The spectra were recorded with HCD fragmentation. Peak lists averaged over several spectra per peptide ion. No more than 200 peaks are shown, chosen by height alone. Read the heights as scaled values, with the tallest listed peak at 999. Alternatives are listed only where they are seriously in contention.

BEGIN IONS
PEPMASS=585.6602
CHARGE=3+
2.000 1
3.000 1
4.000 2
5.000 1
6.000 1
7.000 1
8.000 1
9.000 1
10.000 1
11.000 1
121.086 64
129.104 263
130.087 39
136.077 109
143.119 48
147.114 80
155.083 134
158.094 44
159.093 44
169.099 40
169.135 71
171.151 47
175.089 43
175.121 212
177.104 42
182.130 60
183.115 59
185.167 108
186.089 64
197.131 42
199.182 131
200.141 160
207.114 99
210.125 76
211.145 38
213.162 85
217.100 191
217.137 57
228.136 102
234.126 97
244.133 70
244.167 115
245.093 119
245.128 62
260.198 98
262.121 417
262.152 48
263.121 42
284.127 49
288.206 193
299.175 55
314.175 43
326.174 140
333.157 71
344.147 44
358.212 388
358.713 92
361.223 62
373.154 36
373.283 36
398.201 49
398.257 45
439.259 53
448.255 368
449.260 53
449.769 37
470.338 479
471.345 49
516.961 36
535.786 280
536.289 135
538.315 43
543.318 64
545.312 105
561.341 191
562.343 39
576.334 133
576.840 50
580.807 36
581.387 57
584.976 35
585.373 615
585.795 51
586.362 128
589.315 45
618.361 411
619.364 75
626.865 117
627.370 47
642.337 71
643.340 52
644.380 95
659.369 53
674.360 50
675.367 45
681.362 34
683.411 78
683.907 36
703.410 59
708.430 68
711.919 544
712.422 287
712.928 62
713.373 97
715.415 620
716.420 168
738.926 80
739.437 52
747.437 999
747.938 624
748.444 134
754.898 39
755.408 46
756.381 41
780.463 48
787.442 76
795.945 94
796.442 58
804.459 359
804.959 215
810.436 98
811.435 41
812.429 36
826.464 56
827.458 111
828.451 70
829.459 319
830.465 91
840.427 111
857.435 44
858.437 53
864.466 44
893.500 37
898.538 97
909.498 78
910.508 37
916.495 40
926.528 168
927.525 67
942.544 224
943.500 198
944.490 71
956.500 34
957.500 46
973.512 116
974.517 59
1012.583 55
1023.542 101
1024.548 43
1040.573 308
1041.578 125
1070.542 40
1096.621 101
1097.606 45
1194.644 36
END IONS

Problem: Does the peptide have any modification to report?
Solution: Nope.

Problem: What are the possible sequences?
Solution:
1) FNAGIRPAVNPGISVSR | 99%

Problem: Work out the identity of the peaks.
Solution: 155.08 int. PG, 158.09 y1-NH3, 169.10 int. PA, 175.12 y1, 186.09 int. NA, 234.13 a2, 245.09 b2-NH3, 245.13 y2-NH3, 262.12 b2, 262.15 y2, 263.12 b2+i, 333.16 b3, 358.21 y7²⁺, 358.71 y7²⁺+i, 361.22 y3, 373.15 b4-NH3, 398.26 int. AGIR, 448.26 y4, 449.26 y4+i, 536.29 int. PAVNPG, 561.34 y5, 562.34 y5+i, 589.32 b12-NH3²⁺, 618.36 y6, 619.36 y6+i, 626.87 y12²⁺, 627.37 y12²⁺+i, 642.34 b6-NH3, 643.34 b6-NH3+i, 659.37 b6, 683.41 y13²⁺, 683.91 y13²⁺+i, 703.41 y14-NH3²⁺, 711.92 y14²⁺, 712.42 y14²⁺+i, 712.93 y14²⁺+2i, 715.42 y7, 716.42 y7+i, 795.95 y16-NH3²⁺, 796.44 y16-NH3²⁺+i, 804.46 y16²⁺, 804.96 y16²⁺+i, 810.44 b8-NH3, 811.44 b8-NH3+i, 812.43 b8-NH3+2i, 827.46 b8, 828.45 b8+i, 829.46 y8, 830.47 y8+i, 898.54 a9, 909.50 b9-NH3, 910.51 b9-NH3+i, 926.53 b9, 927.53 b9+i, 1012.58 a10, 1023.54 b10-NH3, 1024.55 b10-NH3+i, 1040.57 b10, 1041.58 b10+i, 1096.62 y11, 1194.64 b12

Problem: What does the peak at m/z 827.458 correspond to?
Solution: The peak at m/z 827.458 is the ion b8, which here means the first 8 residues (FNAGIRPA), charge 1+.

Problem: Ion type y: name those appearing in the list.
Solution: y1, y2, y3, y4, y5, y6, y7, y8, y11, y12, y13, y14 and y16.